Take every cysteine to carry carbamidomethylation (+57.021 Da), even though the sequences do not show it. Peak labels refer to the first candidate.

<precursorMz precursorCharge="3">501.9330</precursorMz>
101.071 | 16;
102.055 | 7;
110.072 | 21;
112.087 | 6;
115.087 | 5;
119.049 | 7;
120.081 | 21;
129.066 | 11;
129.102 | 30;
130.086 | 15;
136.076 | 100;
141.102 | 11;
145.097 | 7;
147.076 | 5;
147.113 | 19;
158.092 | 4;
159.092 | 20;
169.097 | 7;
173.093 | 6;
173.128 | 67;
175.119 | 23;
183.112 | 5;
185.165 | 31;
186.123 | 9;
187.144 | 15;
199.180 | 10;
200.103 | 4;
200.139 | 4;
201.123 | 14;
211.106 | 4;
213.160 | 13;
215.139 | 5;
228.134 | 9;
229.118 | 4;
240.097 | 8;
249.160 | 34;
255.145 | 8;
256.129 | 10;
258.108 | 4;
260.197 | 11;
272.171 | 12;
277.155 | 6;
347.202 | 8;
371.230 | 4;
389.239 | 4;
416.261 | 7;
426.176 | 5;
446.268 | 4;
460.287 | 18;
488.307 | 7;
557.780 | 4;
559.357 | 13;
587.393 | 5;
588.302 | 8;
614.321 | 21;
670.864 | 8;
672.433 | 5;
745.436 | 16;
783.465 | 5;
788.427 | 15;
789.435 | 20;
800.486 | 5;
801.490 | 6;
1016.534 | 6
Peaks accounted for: 175.119: y1 +R; 272.171: y2 +P; 557.780: y8^2+; 614.321: y9^2+ +L; 670.864: y10^2+ +L; 277.155: b2 +YL; 158.092: y1-NH3; 255.145: y2-NH3; 249.160: a2; 102.055: imm E; 110.072: imm H; 112.087: imm R-NH3; 136.076: imm Y; 159.092: imm W
Best candidate: YLLYREWAHPR
ID confidence: 0.99
Could also be: none
Modified residues: none | Chemical formula: C72H102N20O16 | Theoretical neutral mass: 1502.7783 Da | Precursor mass error: -0.7 ppm | Matched intensity: 33% | Neutral mass: 1502.777 Da

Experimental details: Species in the dataset: Homo sapiens and Mus musculus. Recorded for this sample: strain: Pan02 (pancreatic cancer cell line); material: exosomes from cell culture supernatant; extract: sequential ultracentrifugation, tryptic digest. The peptides come from proteins digested with trypsin. Fragmentation mode: HCD.